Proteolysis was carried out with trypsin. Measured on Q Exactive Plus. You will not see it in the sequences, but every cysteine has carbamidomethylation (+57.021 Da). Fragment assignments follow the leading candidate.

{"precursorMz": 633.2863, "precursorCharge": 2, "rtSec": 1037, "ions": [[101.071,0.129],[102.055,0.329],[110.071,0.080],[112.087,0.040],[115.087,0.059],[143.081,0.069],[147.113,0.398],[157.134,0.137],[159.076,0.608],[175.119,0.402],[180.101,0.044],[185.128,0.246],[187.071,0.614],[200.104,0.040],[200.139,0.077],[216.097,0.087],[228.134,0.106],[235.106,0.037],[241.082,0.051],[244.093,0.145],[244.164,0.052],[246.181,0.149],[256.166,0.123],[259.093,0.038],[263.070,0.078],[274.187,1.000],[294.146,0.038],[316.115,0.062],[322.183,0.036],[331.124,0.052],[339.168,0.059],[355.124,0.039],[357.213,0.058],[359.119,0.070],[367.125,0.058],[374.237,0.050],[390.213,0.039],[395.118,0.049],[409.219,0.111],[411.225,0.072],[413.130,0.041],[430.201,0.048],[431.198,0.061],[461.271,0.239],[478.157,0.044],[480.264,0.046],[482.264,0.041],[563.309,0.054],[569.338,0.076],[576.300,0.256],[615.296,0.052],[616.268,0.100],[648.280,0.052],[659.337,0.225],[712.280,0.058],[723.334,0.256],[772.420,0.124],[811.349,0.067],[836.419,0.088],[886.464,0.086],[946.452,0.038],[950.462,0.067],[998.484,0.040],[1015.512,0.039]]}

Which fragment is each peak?
101.07 is immonium Q | 102.06 is immonium E | 147.11 is y1 | 159.08 is a2 | 187.07 is b2 | 246.18 is y2 | 316.12 is b3 | 331.12 is DSQ internal | 357.21 is y3-NH3 | 374.24 is y3 | 413.13 is b4-NH3 | 461.27 is y4 | 478.16 is M[+15.9949]DSQ internal | 576.30 is y5 | 659.34 is y6-CH4SO | 723.33 is y6 | 772.42 is y7-CH4SO | 836.42 is y7 | 886.46 is y8-CH4SO | 950.46 is y8 | 1015.51 is y9-CH4SO

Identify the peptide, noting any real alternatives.
- GEENLM[+15.9949]DSQVK, 99%

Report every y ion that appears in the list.
y1, y2, y3, y4, y5, y6, y7 and y8.

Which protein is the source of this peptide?
T-complex protein 1 subunit theta (CCT8, A0A8I3P949), residues 427 to 437 (not unique: other genes encoding it, 6).

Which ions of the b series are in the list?
b2 and b3.